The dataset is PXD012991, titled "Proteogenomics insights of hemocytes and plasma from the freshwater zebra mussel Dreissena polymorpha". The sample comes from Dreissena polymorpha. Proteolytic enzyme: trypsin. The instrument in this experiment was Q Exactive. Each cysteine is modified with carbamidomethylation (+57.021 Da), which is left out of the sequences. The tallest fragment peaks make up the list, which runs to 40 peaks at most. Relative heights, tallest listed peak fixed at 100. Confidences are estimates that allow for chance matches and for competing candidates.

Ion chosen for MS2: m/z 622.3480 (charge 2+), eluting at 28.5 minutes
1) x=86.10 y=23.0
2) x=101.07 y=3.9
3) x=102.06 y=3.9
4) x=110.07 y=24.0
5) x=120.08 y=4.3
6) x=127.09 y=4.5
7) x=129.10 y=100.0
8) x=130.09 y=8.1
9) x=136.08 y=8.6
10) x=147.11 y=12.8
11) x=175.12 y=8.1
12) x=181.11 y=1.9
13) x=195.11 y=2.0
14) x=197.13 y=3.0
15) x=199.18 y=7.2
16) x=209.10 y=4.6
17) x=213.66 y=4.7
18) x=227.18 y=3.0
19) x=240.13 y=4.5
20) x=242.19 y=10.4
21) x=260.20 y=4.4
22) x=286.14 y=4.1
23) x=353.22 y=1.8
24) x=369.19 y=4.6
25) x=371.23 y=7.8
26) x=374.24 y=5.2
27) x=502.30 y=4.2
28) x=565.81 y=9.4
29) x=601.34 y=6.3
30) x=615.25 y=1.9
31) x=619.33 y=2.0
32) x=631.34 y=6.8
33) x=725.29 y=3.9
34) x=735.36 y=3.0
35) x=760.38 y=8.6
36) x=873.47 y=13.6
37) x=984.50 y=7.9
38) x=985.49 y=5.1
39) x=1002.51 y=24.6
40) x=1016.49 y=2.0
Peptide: LKELEEQNLK
Confidence in the match: very strong
Alternative assignments: none
Formula: C54H94N14O19; Theoretical neutral mass: 1242.6820 Da; Precursor mass error: -0.4 ppm; Share of listed intensity explained: 71%; Cleavages seen: 9 of 9; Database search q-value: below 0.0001; Neutral mass: 1242.681 Da
Peak identities:
1) x=86.10 y=23.0 imm(L/I)
2) x=101.07 y=3.9 imm(Q)
3) x=102.06 y=3.9 imm(E)
4) x=110.07 y=24.0 none
5) x=120.08 y=4.3 none
6) x=127.09 y=4.5 none
7) x=129.10 y=100.0 y1-18
8) x=130.09 y=8.1 y1-17
9) x=136.08 y=8.6 none
10) x=147.11 y=12.8 y1
11) x=175.12 y=8.1 none
12) x=181.11 y=1.9 none
13) x=195.11 y=2.0 none
14) x=197.13 y=3.0 none
15) x=199.18 y=7.2 none
16) x=209.10 y=4.6 none
17) x=213.66 y=4.7 none
18) x=227.18 y=3.0 none
19) x=240.13 y=4.5 none
20) x=242.19 y=10.4 b2
21) x=260.20 y=4.4 y2
22) x=286.14 y=4.1 none
23) x=353.22 y=1.8 b3-18
24) x=369.19 y=4.6 none
25) x=371.23 y=7.8 b3
26) x=374.24 y=5.2 y3
27) x=502.30 y=4.2 y4
28) x=565.81 y=9.4 y9^2+
29) x=601.34 y=6.3 none
30) x=615.25 y=1.9 none
31) x=619.33 y=2.0 none
32) x=631.34 y=6.8 y5
33) x=725.29 y=3.9 none
34) x=735.36 y=3.0 none
35) x=760.38 y=8.6 y6
36) x=873.47 y=13.6 y7
37) x=984.50 y=7.9 b8
38) x=985.49 y=5.1 y8-17
39) x=1002.51 y=24.6 y8
40) x=1016.49 y=2.0 none